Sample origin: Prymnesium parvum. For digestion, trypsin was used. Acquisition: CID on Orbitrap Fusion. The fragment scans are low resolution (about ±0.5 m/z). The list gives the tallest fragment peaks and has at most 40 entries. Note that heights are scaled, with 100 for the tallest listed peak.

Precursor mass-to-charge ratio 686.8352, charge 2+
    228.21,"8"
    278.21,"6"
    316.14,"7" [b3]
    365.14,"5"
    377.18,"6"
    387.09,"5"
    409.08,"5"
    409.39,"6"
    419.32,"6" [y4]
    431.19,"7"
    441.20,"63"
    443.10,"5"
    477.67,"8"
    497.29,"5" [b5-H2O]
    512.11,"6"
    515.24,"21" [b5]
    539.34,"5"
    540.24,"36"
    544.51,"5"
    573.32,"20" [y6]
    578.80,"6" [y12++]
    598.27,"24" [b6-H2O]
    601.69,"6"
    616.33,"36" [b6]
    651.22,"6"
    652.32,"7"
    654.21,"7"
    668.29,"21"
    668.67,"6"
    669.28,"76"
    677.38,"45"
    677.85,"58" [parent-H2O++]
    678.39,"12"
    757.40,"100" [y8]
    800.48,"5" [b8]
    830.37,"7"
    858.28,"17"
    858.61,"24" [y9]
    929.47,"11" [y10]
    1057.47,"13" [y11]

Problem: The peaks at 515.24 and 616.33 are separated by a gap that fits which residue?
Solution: The peaks are 101.09 apart, matching threonine (T) with residue mass 101.05.

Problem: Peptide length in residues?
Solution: 14 residues in total.

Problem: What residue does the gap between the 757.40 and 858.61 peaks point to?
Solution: The residue matching the gap of 101.21 is threonine (T), residue mass 101.05.

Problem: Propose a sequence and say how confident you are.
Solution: SEVQATPSPGQSGK [confident, 99%]

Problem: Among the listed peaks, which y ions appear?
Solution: y4, y6, y8, y9, y10, y11 and y12.

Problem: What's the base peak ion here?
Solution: m/z 757.40, ion y8, the last 8 residues (PSPGQSGK), charge 1+.